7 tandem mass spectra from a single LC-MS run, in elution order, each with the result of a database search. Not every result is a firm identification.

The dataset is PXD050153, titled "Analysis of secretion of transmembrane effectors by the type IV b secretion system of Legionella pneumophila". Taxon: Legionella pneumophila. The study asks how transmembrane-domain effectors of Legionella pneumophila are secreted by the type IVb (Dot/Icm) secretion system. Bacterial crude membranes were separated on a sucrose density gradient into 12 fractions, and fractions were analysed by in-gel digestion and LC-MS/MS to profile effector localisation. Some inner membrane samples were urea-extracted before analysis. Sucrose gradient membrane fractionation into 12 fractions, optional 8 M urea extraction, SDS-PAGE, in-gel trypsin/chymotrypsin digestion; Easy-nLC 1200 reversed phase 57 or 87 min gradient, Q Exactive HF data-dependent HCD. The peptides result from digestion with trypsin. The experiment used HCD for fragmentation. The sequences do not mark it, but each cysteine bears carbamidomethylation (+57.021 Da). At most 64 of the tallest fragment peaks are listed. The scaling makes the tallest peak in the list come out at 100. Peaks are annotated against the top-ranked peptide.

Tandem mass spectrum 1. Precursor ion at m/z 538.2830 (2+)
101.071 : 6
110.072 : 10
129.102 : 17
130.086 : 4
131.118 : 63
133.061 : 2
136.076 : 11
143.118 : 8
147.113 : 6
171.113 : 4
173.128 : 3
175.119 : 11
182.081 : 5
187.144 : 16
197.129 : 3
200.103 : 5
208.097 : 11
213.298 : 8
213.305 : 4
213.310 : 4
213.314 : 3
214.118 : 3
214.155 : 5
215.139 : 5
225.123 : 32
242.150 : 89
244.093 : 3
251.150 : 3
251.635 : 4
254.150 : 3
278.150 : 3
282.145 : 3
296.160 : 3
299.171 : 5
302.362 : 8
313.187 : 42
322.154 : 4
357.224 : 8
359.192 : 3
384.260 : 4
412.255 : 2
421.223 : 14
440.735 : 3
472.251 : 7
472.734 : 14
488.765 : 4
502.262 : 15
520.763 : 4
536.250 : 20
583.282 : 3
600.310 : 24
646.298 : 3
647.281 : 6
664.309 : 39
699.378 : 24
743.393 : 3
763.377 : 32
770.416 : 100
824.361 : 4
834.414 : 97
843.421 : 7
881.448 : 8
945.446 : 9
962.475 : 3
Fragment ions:
  101.071 immonium Q
  143.118 int. AV-CO
  171.113 int. AV
  175.119 y1
  200.103 int. QA
  214.155 a2
  225.123 b2-NH3
  242.150 b2
  244.093 int. QD
  296.160 b3-NH3
  299.171 int. QAV
  313.187 b3
  322.154 y2
  357.224 y3-CH4SO
  384.260 a4
  412.255 b4
  421.223 y3
  472.251 y4-CH4SO
  472.734 y8-H2O 2+
  536.250 y4
  600.310 y5-CH4SO
  646.298 y5-H2O
  647.281 y5-NH3
  664.309 y5
  699.378 y6-CH4SO
  763.377 y6
  770.416 y7-CH4SO
  834.414 y7
  945.446 y8-NH3
  962.475 y8
Possible identities:
1) LQAVQDVM[Oxidation]R, probability 0.99

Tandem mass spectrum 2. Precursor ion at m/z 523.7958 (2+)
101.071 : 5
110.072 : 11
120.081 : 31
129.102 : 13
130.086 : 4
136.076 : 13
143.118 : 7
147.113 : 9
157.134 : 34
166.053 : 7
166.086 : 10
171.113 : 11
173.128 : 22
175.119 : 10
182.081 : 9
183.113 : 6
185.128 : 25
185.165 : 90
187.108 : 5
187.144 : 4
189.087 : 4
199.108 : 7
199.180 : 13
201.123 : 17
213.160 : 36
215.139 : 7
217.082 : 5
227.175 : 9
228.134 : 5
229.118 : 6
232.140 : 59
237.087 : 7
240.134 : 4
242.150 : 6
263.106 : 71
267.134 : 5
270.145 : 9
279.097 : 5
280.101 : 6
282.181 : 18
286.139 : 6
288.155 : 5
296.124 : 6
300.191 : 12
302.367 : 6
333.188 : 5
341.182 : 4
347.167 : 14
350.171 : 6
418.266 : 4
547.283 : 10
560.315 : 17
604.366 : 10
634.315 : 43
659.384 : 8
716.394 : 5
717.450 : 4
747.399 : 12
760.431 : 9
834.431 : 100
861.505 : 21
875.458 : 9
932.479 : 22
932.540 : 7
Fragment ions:
  173.128 int. SI-CO
  175.119 y1
  183.113 int. SI-H2O
  185.165 a2
  187.108 int. VS
  201.123 int. SI
  213.160 b2
  229.118 int. IN[Deamidated]
  232.140 y2
  270.145 int. SIS-H2O
  282.181 b3-H2O
  286.139 int. IN[Deamidated]G
  288.155 int. SIS
  300.191 b3
  347.167 y3
  547.283 y5
  634.315 y6
  747.399 y7
  834.431 y8
Possible identities:
1) IVSISSIN[Deamidated]GR, probability 0.99

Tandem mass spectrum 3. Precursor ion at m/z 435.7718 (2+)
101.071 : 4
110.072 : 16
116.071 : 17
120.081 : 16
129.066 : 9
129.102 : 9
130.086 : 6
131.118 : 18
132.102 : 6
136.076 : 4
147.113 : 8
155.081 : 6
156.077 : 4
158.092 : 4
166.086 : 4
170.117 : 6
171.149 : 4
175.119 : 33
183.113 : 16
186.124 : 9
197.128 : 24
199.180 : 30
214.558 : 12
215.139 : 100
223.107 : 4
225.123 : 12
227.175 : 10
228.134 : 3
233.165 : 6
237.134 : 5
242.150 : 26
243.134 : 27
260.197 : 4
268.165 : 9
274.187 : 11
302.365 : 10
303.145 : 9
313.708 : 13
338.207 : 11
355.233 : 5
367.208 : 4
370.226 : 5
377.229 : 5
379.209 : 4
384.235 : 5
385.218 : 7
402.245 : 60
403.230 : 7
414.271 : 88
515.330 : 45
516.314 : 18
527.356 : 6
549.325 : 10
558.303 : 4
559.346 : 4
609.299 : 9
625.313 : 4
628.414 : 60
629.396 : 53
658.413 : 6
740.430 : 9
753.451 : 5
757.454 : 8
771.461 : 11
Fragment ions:
  129.102 y1-H2O
  130.086 y1-NH3
  147.113 y1
  215.139 a2
  225.123 b2-H2O
  243.134 b2
  260.197 y2
  268.165 int. IPG
  377.229 y7-H2O 2+
  414.271 y4
  527.356 y5
  753.451 y7-H2O
  771.461 y7
Possible identities:
1) VE[Methyl]TIPGIK, probability 0.70
2) IETIPGIK, probability 0.20
3) LQLIVER, probability 0.05
The fragments do not clearly separate these candidates.

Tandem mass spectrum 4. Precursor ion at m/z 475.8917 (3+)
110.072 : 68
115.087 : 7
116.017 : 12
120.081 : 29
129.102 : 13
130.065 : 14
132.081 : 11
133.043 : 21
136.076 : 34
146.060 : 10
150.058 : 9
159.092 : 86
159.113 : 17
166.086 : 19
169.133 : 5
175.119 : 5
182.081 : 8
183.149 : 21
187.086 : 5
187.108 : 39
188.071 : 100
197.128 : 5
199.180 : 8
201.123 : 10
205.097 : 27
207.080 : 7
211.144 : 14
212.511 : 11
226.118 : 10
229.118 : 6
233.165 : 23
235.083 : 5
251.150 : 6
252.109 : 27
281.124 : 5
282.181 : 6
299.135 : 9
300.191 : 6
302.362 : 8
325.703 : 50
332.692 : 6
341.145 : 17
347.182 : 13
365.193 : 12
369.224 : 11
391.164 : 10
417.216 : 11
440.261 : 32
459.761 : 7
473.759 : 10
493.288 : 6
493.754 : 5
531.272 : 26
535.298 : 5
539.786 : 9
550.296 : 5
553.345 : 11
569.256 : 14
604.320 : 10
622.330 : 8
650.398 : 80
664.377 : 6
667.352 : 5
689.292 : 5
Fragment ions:
  110.072 immonium H
  133.043 immonium C(cam)
  159.092 immonium W
  187.086 y1-H2O
  205.097 y1
  235.083 b2-NH3
  252.109 b2
  341.145 int. PQD
  347.182 b3-H2O
  365.193 b3
  417.216 b7 2+
  473.759 b8 2+
  493.288 b4
  531.272 b9 2+
  569.256 int. PQDLD
Possible identities:
1) HNLKPQDLDCW, probability 0.99

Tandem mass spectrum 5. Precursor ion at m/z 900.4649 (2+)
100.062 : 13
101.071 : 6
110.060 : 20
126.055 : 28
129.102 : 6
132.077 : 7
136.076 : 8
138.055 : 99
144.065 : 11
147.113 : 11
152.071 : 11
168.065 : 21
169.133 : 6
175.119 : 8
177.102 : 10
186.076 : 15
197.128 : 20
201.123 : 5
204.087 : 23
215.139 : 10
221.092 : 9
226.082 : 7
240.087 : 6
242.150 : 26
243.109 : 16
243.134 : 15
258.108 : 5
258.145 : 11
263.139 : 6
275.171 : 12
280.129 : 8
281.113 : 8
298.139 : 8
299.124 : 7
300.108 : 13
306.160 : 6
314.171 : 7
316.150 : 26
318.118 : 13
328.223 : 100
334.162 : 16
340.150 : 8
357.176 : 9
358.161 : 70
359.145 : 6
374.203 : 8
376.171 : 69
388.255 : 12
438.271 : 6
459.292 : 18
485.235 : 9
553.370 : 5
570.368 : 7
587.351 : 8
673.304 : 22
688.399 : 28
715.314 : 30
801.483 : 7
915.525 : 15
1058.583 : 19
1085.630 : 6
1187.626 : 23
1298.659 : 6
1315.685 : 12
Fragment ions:
  101.071 immonium Q
  129.102 y1-H2O
  147.113 y1
  215.139 a2
  243.134 b2
  258.145 y2-NH3
  275.171 y2
  340.150 b3-NH3
  357.176 b3
  388.255 y3
  459.292 y4
  485.235 b4
  587.351 y5
  688.399 y6
  801.483 y7
  915.525 y8
  1058.583 y9
  1187.626 y10
  1298.659 y11-NH3
  1315.685 y11
Possible identities:
1) LENQQEE[Methyl]NITQALQK, probability 0.90

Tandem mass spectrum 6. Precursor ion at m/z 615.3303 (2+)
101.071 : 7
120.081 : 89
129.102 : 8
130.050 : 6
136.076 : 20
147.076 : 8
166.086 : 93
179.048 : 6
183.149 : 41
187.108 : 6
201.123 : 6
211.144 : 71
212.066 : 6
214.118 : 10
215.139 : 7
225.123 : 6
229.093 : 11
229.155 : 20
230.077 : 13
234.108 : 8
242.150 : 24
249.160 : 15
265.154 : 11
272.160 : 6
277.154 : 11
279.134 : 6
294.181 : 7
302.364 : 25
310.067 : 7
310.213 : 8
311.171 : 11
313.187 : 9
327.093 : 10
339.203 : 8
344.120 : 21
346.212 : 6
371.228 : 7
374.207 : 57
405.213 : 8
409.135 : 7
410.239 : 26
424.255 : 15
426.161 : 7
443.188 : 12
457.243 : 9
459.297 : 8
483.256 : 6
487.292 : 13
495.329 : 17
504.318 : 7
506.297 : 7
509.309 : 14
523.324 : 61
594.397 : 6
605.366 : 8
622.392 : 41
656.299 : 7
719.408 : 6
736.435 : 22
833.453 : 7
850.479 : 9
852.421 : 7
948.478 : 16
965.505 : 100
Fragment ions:
  120.081 immonium F
  166.086 y1
  183.149 a2
  211.144 b2
  214.118 int. VN
  229.093 int. NN
  230.077 int. ND
  265.154 y2
  310.213 b3
  311.171 int. PVN
  313.187 int. VNV
  344.120 int. NND
  410.239 int. PVNV
  424.255 b4
  443.188 int. VNND
  495.329 a5
  506.297 b5-NH3
  509.309 int. PVNVV
  523.324 b5
  594.397 a6
  605.366 b6-NH3
  622.392 b6
  719.408 b7-NH3
  736.435 b7
  833.453 b8-NH3
  850.479 b8
  948.478 b9-NH3
  965.505 b9
Possible identities:
1) LPVNVVNNDVF, probability 0.98

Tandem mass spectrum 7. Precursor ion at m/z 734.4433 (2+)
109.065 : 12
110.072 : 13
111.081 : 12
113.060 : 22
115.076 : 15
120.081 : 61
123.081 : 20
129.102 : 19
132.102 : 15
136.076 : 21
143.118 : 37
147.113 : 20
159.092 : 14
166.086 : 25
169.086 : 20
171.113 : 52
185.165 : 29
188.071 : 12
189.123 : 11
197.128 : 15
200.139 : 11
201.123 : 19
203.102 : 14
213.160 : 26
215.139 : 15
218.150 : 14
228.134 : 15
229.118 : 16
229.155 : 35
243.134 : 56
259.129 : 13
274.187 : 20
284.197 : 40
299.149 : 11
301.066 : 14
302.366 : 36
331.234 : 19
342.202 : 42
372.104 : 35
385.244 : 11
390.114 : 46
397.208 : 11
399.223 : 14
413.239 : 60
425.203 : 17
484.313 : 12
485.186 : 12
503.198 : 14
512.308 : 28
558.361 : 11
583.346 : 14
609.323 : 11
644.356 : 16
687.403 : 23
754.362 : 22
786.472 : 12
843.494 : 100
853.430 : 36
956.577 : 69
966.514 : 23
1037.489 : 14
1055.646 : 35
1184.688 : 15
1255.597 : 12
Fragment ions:
  129.102 y1-H2O
  143.118 a2
  147.113 y1
  171.113 b2
  200.139 y2-H2O
  201.123 y2-NH3
  218.150 y2
  284.197 b3
  331.234 y3
  342.202 int. VLE
  385.244 a4
  399.223 int. EVLG
  413.239 b4
  484.313 a5
  512.308 b5
  558.361 y5
  687.403 y6
  786.472 y7
  843.494 y8
  956.577 y9
  1055.646 y10
  1184.688 y11
Possible identities:
1) AVLEVLGVQ[Deamidated]NILAK, probability 0.98